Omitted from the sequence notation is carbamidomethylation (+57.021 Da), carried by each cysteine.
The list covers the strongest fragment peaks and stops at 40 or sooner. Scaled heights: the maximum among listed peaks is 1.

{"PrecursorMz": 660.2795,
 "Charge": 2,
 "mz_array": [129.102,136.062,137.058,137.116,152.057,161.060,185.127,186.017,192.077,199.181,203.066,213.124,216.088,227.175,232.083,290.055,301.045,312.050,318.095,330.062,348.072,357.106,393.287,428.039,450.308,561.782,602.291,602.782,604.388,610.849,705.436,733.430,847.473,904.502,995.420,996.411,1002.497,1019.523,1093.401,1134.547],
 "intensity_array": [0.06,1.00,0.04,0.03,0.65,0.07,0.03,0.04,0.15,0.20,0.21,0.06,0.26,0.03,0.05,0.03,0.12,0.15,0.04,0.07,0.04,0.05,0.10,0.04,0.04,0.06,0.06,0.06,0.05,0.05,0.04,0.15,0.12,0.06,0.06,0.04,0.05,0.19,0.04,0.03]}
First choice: LIR(+10)GPGENGDDS(ph) (near certain, 99%)
Bonds covered: 9 of 11 | Species: Homo sapiens | Observed mass: 1318.544 Da | Order not fixed by the main ion series: P5-G6
Labelled peaks: y2-98 at 203.07, a2 at 199.18, b10 at 1019.52, b7 at 733.43, y2 at 301.05, b8 at 847.47, b3 at 393.29, b9 at 904.50, y10-98 at 995.42, b10-17 at 1002.50, b6 at 604.39, b4 at 450.31, a7 at 705.44, y1 at 186.02, y3-98 at 318.10, y10 at 1093.40, y10-98 M+1 at 996.41, b11 at 1134.55, b2 at 227.18

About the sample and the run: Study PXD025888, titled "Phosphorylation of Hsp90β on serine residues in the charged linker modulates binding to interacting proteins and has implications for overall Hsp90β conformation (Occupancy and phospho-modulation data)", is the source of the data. The biological material was derived from Homo sapiens. Measured on Orbitrap Fusion.